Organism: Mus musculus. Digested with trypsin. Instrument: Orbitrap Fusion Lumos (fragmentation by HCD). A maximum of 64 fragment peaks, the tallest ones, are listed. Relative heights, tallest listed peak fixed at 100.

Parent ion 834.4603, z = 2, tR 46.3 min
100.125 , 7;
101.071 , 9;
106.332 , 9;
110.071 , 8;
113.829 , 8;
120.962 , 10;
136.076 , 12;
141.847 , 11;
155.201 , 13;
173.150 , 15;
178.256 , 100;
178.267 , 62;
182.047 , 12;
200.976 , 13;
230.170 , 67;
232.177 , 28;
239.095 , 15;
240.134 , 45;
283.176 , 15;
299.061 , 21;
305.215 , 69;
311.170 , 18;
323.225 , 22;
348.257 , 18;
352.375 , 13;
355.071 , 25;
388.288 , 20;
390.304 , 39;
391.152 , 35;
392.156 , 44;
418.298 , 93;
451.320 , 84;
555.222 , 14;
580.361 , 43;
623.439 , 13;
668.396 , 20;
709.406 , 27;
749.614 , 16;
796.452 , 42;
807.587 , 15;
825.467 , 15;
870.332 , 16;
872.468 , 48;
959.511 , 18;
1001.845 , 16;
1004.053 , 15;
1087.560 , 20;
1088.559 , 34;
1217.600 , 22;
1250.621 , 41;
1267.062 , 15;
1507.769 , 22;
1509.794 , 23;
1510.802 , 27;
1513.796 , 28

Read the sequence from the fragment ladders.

The uncharged mass of the precursor at m/z 834.4603 (2+) is 1666.906 Da.

y ladder (C-terminus first), start = water + proton (19.018):
y1 451.320: +432.302 = K(+304.21)
y2 580.361: +129.041 = E
y3 709.406: +129.045 = E
y4 872.468: +163.062 = Y
y6 1087.560: +215.092 = a gap (could be N + T, or Q + S, in either order)
y7 1250.621: +163.061 = Y
MH+ exceeds the last y ion by 417.29, corresponding to L/I with the terminal +304.21

Take a proton (1.007) as the start and read the b series from the N-terminus:
b1 418.298: +417.291 = L/I with the terminal +304.21
b3 668.396: +250.098 = a gap (could be S + Y, in either order)
b4 796.452: +128.056 = Q
b5 959.511: +163.059 = Y
b6 1088.559: +129.048 = E
b7 1217.600: +129.041 = E
Delta mass, final b ion to full peptide (MH+ minus water): 432.30 = K(+304.21)

b 668.396 plus y 1087.560 differs from the neutral mass plus two protons by 87.04 = S

The peptide assignment is [+304.2071]-LYSQYEEK[+304.2071], for which the calculated mass is 1666.906 Da. The ladders do not distinguish L from I.

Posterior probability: 0.99
Labelled peaks: 101.07 [imm(Q)] | 136.08 [imm(Y)] | 305.22 [cleaved tag] | 390.30 [a1] | 418.30 [b1] | 451.32 [y1] | 580.36 [y2] | 668.40 [b3] | 709.41 [y3] | 796.45 [b4] | 872.47 [y4] | 959.51 [b5] | 1087.56 [y6] | 1088.56 [b6] | 1217.60 [b7] | 1250.62 [y7]